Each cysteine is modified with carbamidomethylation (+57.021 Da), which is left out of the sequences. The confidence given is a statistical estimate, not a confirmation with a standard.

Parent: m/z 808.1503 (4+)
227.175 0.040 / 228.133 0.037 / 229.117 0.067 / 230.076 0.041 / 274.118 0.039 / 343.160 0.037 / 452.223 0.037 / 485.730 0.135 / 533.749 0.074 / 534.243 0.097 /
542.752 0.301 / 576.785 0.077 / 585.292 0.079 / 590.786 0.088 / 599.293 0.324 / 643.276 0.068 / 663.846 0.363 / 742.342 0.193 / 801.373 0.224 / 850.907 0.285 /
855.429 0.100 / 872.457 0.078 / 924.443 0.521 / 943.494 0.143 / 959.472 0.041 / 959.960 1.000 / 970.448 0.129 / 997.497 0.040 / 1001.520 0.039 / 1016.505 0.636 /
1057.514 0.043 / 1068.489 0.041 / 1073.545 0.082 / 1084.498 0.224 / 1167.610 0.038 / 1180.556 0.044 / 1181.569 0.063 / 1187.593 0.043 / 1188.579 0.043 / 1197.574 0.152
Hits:
1. QNRDEVLDNLLAFVCDIRPEIHENYR as its M+1 isotope (prob. 0.90)
Calculated monoisotopic mass: 3227.5782 Da; From protein: V-type proton ATPase subunit G 1 (ATP6V1G1, O75348); Order not fixed by the main ion series: Q1-E5, C15-D16, I17-E23, N24-R26
Peaks accounted for: y3 +NYR (452.22); y10++ (663.85); y12++ +CD (801.37); y13++ +V (850.91); y14++ +F (924.44); y15++ +A (959.96); y16++ +L (1016.51); b5 (643.28); b6 +V (742.34); b7 +L (855.43); b8 +D (970.45); b8++ (485.73); b9 +N (1084.50); b9++ (542.75); b10 +L (1197.57); b10++ (599.29); b9-H2O++ (533.75); b9-NH3++ (534.24); b10-NH3 (1180.56); b10-NH3++ (590.79); internal LL (227.18); internal NL (228.13); internal EV (229.12); internal DN (230.08); internal LDN (343.16); b10-NH3 13C (1181.57)

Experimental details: Material from Homo sapiens was analysed. Recorded for this sample: material: lung tissue; clinical group: lung adenocarcinoma tumor; method: nanoLC-MS/MS, Q Exactive Plus, data-dependent, label-free. Enzymatic digestion was performed using trypsin. The peptide ions were fragmented by HCD.